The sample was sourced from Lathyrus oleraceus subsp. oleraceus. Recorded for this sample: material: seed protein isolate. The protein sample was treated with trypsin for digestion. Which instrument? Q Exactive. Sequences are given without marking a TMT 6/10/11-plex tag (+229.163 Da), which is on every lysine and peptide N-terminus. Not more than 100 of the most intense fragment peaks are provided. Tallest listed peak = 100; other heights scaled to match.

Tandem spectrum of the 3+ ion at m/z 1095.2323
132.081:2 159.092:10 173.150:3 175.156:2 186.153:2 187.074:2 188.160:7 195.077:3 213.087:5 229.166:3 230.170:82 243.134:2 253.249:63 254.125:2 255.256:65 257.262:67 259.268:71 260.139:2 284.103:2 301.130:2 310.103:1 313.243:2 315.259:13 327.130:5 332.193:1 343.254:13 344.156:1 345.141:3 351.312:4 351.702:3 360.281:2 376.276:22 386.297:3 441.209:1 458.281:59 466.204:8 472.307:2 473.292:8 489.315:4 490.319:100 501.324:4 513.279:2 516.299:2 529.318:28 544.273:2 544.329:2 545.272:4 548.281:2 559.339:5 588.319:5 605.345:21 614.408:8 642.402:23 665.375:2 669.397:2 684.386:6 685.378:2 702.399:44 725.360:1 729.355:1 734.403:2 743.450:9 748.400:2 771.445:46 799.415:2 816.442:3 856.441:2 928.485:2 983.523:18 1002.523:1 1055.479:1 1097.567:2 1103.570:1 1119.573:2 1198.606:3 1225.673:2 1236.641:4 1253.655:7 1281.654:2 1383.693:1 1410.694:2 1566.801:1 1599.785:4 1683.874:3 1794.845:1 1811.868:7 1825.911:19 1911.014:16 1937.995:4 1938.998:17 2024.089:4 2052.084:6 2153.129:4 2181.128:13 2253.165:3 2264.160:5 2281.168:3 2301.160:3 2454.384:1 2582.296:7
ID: LDALEPDNRIESEGGLIETWNPN(+0.98)NK (very high)
Elemental formula: C137[13C]8H229N35[15N]2O49
Share of listed intensity explained: 62%
Measured neutral mass: 3282.675 Da
Stretches of unproven order: P6-D7, R9-E11, S12-E13
Peak labels:
* 376.276 = y1
* 490.319 = y2
* 605.345 = y3
* 702.399 = y4
* 351.702 = y4++
* 816.442 = y5
* 1002.523 = y6
* 1103.570 = y7
* 2301.160 = y18
* 343.254 = b1
* 458.281 = b2
* 529.318 = b3
* 642.402 = b4
* 771.445 = b5
* 983.523 = b7
* 1097.567 = b8
* 748.400 = b11++
* 856.441 = b13++
* 1825.911 = b15
* 1938.998 = b16
* 2052.084 = b17
* 2181.128 = b18
* 2582.296 = b21
* 472.307 = y2-H2O
* 473.292 = y2-NH3
* 588.319 = y3-NH3
* 684.386 = y4-H2O
* 685.378 = y4-NH3
* 799.415 = y5-NH3
* 1236.641 = b9-NH3
* 2264.160 = b19-H2O
* 315.259 = a1
* 501.324 = a3
* 614.408 = a4
* 743.450 = a5
* 1911.014 = a16
* 2024.089 = a17
* 2153.129 = a18
* 213.087 = int(PD)
* 243.134 = int(LE)
* 301.130 = int(WN)
* 327.130 = int(PDN)
* 513.279 = int(NRIE)
* 725.360 = int(PDNRIE)
* 159.092 = Imm-W
* 230.170 = intact tag